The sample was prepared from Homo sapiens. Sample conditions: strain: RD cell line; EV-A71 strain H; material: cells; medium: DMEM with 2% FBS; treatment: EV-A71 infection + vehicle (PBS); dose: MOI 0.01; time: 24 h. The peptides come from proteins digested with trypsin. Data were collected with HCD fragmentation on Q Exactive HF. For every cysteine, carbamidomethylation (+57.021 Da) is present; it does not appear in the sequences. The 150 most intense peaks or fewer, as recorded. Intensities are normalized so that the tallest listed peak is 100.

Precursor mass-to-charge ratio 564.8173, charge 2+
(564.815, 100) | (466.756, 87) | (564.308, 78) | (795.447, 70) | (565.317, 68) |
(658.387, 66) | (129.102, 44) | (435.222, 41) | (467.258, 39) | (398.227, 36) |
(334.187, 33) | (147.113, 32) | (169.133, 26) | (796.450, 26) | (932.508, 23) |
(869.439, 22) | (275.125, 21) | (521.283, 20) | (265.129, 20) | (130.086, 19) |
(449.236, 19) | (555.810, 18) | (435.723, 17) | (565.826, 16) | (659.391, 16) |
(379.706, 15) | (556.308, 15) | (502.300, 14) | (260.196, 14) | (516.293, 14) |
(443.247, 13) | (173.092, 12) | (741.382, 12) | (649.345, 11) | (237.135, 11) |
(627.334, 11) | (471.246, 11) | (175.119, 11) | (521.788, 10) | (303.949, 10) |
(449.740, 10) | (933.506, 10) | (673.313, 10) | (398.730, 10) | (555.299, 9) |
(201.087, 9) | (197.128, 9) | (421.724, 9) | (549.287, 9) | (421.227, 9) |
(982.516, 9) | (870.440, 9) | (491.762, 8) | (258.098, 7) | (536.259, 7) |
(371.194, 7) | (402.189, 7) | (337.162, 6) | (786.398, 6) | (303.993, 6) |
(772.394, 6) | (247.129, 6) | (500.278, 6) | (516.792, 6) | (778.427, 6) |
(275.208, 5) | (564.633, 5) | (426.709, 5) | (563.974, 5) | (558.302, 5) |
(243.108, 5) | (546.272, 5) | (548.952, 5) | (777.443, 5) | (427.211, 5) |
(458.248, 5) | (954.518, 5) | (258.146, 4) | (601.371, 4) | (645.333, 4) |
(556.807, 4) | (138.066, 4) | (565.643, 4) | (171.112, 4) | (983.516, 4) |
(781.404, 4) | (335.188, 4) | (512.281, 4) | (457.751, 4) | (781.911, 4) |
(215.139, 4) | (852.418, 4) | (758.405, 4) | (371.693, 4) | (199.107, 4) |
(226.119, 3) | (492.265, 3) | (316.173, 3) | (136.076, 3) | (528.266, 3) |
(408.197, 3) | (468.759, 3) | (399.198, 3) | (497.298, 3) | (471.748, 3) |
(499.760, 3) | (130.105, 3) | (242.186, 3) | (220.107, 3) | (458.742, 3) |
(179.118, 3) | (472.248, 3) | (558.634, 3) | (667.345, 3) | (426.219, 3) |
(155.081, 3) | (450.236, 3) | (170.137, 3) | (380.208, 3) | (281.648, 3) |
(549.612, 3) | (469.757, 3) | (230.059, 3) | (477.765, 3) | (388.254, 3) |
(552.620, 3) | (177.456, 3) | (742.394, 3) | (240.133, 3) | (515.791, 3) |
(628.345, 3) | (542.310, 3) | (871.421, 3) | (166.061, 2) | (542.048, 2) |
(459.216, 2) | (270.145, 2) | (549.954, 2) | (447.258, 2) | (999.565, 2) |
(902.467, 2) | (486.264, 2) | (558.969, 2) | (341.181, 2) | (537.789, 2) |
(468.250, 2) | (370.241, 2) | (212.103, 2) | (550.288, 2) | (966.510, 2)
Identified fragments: y1 +K at 147.113 | y2 +L at 260.196 | y3 +Q at 388.254 | y4 +N at 502.300 | y5 +V at 601.371 | y6 +G at 658.387 | y7 +H at 795.447 | y7++ at 398.227 | y8 +H at 932.508 | y8++ at 466.756 | y9++ +V at 516.293 | b2 +PV at 197.128 | b3 +H at 334.187 | b4 +H at 471.246 | b5 +G at 528.266 | b6 +V at 627.334 | b7 +N at 741.382 | b7++ at 371.194 | b8 +Q at 869.439 | b8++ at 435.222 | b9 +L at 982.516 | b9++ at 491.762 | y1-H2O at 129.102 | y1-NH3 at 130.086 | y2-H2O at 242.186 | y7-NH3 at 778.427 | y8-NH3++ at 458.248 | b2-H2O at 179.118 | b3-H2O at 316.173 | b8-NH3 at 852.418 | b8-H2O++ at 426.219 | b8-NH3++ at 426.709 | a2 at 169.133 | precursor-H2O++ at 555.810 | precursor++ at 564.815 | int(VH) at 237.135 | int(NQ) at 243.108 | int(HH-CO) at 247.129 | int(HH) at 275.125 | int(GVNQ) at 399.198 | int(HGVN) at 408.197 | y1-H2O iso1 at 130.105 | a2 iso1 at 170.137 | b3 iso1 at 335.188 | b7++ iso1 at 371.693 | y7++ iso1 at 398.730 | b8-NH3++ iso1 at 427.211 | b8++ iso1 at 435.723 | y8++ iso1 at 467.258 | b4 iso1 at 472.248 | b9++ iso1 at 492.265 | y9++ iso1 at 516.792 | precursor-H2O++ iso1 at 556.308 | precursor-H2O++ iso2 at 556.807 | precursor++ iso1 at 565.317 | y6 iso1 at 659.391 | y7 iso1 at 796.450 | b8 iso1 at 870.440 | y8 iso1 at 933.506 | b9 iso1 at 983.516
Plausible peptides: {"PVHHGVNQLK": "99%"}
Chemical formula: C50H81N17O13
Monoisotopic mass: 1127.6200 Da
Matched intensity: 66%
Bonds covered: 9 of 9
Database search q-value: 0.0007
Protein: Large ribosomal subunit protein eL15 (RPL15, P61313)
Protein's organism: Homo sapiens
Precursor neutral mass: 1127.620 Da